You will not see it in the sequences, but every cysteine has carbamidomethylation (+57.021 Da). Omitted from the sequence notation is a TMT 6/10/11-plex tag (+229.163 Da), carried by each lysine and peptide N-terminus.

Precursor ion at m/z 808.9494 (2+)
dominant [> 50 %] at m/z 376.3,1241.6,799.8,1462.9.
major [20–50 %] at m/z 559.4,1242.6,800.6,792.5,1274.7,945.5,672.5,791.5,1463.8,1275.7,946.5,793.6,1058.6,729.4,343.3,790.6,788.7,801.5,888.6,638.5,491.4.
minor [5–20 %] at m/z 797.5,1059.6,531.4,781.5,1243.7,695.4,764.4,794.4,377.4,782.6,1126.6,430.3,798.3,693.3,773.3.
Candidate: ISELGSYFDK
Confidence: very high
PTMs: only the fixed ones | Formula: C69[13C]8H119N13[15N]2O22 | Theoretical neutral mass: 1615.8863 Da | Precursor error: -1.3 ppm | Cleavages seen: 9 of 9 | Observed mass: 1615.884 Da | Peptide ends: one end was not made by the enzyme | Stretches of unproven order: none
Peaks accounted for: 343.3 is b1; 376.3 is y1; 377.4 is y1 isotope; 430.3 is b2; 491.4 is y2; 531.4 is a3; 559.4 is b3; 638.5 is y3; 672.5 is b4; 729.4 is b5; 799.8 is prec-H2O²⁺; 801.5 is y4; 888.6 is y5; 945.5 is y6; 946.5 is y6 isotope; 1058.6 is y7; 1059.6 is y7 isotope; 1126.6 is b8; 1241.6 is b9; 1242.6 is b9 isotope; 1274.7 is y9; 1275.7 is y9 isotope

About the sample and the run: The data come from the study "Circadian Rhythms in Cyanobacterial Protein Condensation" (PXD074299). The origin of the sample is Synechococcus elongatus PCC 7942 = FACHB-805. The sample: strain: PCC 7942; time: dawn; extract: soluble supernatant fraction. The protease used was trypsin. MS2 spectra: CID, acquired on Orbitrap Fusion Lumos. Fragment m/z values are accurate only to about 0.5.